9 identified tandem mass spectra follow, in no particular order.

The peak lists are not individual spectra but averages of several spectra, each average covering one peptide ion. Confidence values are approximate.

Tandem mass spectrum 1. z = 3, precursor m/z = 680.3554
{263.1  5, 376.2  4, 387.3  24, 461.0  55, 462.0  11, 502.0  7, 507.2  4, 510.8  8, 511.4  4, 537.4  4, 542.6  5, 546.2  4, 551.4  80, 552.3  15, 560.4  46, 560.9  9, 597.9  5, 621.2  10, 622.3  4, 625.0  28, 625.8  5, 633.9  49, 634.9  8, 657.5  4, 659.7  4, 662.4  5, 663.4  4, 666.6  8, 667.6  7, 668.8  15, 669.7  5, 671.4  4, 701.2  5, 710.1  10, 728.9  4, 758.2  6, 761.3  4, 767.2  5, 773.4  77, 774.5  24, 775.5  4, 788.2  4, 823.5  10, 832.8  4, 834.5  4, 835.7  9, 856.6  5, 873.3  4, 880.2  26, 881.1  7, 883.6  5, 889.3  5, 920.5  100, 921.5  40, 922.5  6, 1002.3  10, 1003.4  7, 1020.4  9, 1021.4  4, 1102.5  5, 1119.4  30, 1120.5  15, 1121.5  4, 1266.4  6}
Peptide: VYLMNSPNTVFPSDIITK (confidence 99%)
Peak labels: 263.1: b2, 376.2: b3, 387.3: y7++, 461.0: y8++, 507.2: b4, 551.4: b10-H2O++, 560.4: b10++, 560.9: y10++, 621.2: b5, 622.3: b5 isotope, 625.0: b11-H2O++, 633.9: b11++, 666.6: y12++, 710.1: y13++, 773.4: y7, 774.5: y7 isotope, 823.5: y15-H2O++, 920.5: y8, 921.5: y8 isotope, 1002.3: b9-H2O, 1020.4: b9, 1021.4: b9 isotope, 1119.4: b10, 1266.4: b11

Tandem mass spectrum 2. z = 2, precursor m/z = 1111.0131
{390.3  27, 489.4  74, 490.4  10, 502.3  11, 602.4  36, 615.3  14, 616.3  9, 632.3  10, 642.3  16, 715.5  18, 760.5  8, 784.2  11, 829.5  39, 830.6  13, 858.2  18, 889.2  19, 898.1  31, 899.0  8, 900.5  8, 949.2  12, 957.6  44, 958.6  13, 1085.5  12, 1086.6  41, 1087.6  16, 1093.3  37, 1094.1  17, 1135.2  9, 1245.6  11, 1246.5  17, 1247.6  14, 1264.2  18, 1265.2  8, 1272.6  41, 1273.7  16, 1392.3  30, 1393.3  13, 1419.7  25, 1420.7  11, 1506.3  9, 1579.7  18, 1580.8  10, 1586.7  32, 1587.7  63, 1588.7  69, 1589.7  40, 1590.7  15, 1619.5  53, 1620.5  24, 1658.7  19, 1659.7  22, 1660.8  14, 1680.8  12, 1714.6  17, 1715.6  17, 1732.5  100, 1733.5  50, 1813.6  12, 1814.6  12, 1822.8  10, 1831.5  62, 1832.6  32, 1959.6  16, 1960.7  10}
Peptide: Q(pyro)SDINTC(cam)FGEEGANLIVQSR (confidence 99%)
Source protein: Albumin (ALB, P19121) | Protein's organism: Gallus gallus
Peak labels: 390.3: y3, 489.4: y4, 490.4: y4 isotope, 602.4: y5, 642.3: b6, 715.5: y6, 784.2: b7-H2O, 829.5: y7, 830.6: y7 isotope, 898.1: y16++, 900.5: y8, 949.2: b8, 957.6: y9, 958.6: y9 isotope, 1086.6: y10, 1087.6: y10 isotope, 1135.2: b10, 1246.5: b11-H2O, 1247.6: b11-H2O isotope, 1272.6: y12, 1273.7: y12 isotope, 1392.3: b13, 1393.3: b13 isotope, 1419.7: y13, 1420.7: y13 isotope, 1579.7: y14, 1580.8: y14 isotope, 1619.5: b15, 1620.5: b15 isotope, 1680.8: y15, 1714.6: b16-H2O, 1715.6: b16-H2O isotope, 1732.5: b16, 1733.5: b16 isotope

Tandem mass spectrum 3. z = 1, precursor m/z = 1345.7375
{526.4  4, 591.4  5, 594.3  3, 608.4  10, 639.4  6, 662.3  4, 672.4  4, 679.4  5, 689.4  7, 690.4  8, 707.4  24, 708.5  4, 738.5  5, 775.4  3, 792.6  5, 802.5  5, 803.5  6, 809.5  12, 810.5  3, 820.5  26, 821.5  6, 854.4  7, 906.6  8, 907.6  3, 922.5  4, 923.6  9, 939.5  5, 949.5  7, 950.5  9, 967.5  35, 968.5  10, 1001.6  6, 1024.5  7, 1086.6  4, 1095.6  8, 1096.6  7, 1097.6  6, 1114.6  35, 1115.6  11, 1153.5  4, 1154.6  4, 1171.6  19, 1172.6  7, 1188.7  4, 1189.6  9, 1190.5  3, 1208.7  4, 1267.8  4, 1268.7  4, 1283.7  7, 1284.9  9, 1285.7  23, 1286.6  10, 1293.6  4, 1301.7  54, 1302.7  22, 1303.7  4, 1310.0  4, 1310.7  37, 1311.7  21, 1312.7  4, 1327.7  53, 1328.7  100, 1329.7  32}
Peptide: HIATNAVLFFGR (confidence 99%)
Source protein: Ovalbumin (SERPINB14, P01012) | Protein's organism: Gallus gallus
Peak labels: 608.4: b6, 689.4: b7-H2O, 707.4: b7, 708.5: b7 isotope, 802.5: b8-H2O, 809.5: y7, 810.5: y7 isotope, 820.5: b8, 821.5: b8 isotope, 923.6: y8, 949.5: b9-H2O, 967.5: b9, 968.5: b9 isotope, 1095.6: y10, 1114.6: b10, 1115.6: b10 isotope, 1171.6: b11, 1172.6: b11 isotope, 1327.7: precursor-H2O, 1328.7: precursor-NH3

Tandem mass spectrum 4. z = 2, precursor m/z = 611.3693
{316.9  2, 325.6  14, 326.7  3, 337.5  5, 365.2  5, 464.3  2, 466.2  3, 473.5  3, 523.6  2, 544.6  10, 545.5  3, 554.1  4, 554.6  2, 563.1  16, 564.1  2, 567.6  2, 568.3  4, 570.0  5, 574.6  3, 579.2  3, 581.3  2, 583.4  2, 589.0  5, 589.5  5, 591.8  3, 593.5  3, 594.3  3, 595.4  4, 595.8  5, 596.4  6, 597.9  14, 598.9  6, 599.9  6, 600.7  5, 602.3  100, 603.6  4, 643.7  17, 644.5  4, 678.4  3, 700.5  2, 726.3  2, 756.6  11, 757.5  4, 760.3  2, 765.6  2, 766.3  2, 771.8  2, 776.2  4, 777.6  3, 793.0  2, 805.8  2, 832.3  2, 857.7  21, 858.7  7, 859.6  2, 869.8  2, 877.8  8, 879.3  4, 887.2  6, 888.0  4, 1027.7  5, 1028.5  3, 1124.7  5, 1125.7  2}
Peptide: PPGITIVAQAVR (confidence 99%)
Source protein: Vitellogenin-1 (VTG1, P87498) | Protein's organism: Gallus gallus
Peak labels: 473.5: y4, 544.6: y5, 545.5: y5 isotope, 563.1: y11++, 602.3: precursor-H2O++, 643.7: y6, 756.6: y7, 757.5: y7 isotope, 857.7: y8, 858.7: y8 isotope, 877.8: b9, 1027.7: y10, 1028.5: y10 isotope

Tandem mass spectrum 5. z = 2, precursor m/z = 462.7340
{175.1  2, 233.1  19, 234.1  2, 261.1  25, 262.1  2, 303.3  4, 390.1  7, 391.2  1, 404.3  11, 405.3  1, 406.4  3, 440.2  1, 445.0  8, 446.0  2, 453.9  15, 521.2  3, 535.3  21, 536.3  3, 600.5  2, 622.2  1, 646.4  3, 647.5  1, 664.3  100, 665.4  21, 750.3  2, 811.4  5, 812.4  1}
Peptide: LFEMTQR (confidence 99%)
Peak labels: 175.1: y1, 233.1: a2, 261.1: b2, 303.3: y2, 390.1: b3, 391.2: b3 isotope, 404.3: y3, 405.3: y3 isotope, 406.4: y6++, 453.9: precursor-H2O++, 521.2: b4, 535.3: y4, 536.3: y4 isotope, 646.4: y5-H2O, 647.5: y5-H2O isotope, 664.3: y5, 665.4: y5 isotope, 750.3: b6, 811.4: y6, 812.4: y6 isotope

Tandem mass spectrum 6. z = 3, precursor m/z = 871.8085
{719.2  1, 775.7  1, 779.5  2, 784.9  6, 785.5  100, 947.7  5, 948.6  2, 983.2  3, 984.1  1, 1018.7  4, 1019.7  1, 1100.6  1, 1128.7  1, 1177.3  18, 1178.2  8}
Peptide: FLPGYAAGASELPLKVHETAVMALK (confidence 90%)
Source protein: Vitellogenin-1 (VTG1, P87498) | Protein's organism: Gallus gallus
Peak labels: 785.5: b23+++ or y23+++, 947.7: y18++, 1177.3: y23++

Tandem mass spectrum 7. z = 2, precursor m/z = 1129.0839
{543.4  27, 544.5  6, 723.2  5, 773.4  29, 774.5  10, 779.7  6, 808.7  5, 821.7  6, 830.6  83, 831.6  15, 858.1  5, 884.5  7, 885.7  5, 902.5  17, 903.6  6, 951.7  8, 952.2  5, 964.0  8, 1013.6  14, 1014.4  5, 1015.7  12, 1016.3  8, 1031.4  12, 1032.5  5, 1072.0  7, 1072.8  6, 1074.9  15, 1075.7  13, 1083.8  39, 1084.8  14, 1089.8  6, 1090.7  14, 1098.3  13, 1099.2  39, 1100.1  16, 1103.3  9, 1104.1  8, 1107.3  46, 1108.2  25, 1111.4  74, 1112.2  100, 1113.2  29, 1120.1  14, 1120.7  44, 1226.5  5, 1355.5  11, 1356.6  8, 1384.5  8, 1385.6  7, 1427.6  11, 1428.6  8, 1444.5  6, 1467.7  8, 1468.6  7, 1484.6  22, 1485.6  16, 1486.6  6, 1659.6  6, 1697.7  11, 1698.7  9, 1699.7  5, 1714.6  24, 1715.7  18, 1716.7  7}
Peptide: NLKIETNPC(cam)REETEIVVGR (confidence 99%)
Source protein: Vitellogenin-2 (VTG2, P02845) | Protein's organism: Gallus gallus
Peak labels: 543.4: y5, 544.5: y5 isotope, 773.4: y7, 774.5: y7 isotope, 830.6: y14++, 884.5: y8-H2O, 902.5: y8, 903.6: y8 isotope, 951.7: y16++, 964.0: b16++, 1013.6: b17++ or y9-H2O, 1015.7: y17++, 1031.4: y9, 1032.5: y9 isotope, 1072.0: y18++, 1120.1: precursor-H2O++, 1226.5: b10, 1355.5: b11, 1356.6: b11 isotope, 1427.6: y12-NH3, 1428.6: y12-NH3 isotope, 1444.5: y12, 1467.7: b12-NH3, 1468.6: b12-NH3 isotope, 1484.6: b12, 1485.6: b12 isotope, 1659.6: y14, 1697.7: b14-NH3, 1698.7: b14-NH3 isotope, 1714.6: b14, 1715.7: b14 isotope

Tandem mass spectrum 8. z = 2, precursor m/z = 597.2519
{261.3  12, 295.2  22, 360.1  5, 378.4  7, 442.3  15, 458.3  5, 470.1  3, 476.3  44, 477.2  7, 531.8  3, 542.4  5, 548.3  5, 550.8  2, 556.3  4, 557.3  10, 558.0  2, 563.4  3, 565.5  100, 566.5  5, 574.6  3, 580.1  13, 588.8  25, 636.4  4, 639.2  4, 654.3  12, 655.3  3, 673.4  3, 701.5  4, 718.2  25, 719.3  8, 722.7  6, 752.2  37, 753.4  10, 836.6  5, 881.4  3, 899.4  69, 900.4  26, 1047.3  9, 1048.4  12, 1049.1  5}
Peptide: FM(ox)M(ox)FESQNK (confidence 99%)
Source protein: Ovotransferrin (P02789) | Protein's organism: Gallus gallus
Peak labels: 261.3: y2, 295.2: b2, 442.3: b3, 458.3: y4-H2O, 476.3: y4, 477.2: y4 isotope, 718.2: b5, 719.3: b5 isotope, 752.2: y6, 881.4: y7-H2O, 899.4: y7, 900.4: y7 isotope, 1047.3: b8

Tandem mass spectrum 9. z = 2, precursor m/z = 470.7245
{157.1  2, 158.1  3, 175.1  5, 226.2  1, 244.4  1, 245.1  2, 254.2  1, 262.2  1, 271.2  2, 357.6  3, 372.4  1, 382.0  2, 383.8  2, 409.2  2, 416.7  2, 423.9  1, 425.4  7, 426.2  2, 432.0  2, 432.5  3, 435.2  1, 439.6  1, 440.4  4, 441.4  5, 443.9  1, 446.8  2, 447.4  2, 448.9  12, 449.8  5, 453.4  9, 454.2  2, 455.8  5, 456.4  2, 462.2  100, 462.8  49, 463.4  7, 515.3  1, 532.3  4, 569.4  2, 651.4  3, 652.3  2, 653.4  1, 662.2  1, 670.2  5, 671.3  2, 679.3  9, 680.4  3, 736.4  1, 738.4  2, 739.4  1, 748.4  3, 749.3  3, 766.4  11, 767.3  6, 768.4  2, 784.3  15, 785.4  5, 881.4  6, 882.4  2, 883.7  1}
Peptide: RNTC(cam)FSR (confidence 99%)
Source protein: Mucin-5B (MUC5B, Q98UI9) | Protein's organism: Gallus gallus
Peak labels: 158.1: y1-NH3, 175.1: y1, 271.2: b2, 462.2: precursor-H2O++, 532.3: b4, 569.4: y4, 670.2: y5, 671.3: y5 isotope, 679.3: b5, 680.4: b5 isotope, 738.4: a6, 748.4: b6-H2O, 766.4: b6, 784.3: y6, 785.4: y6 isotope

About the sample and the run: Origin (species): Gallus gallus. The fragments were produced by CID. The fragment scans are low resolution (about ±0.5 m/z).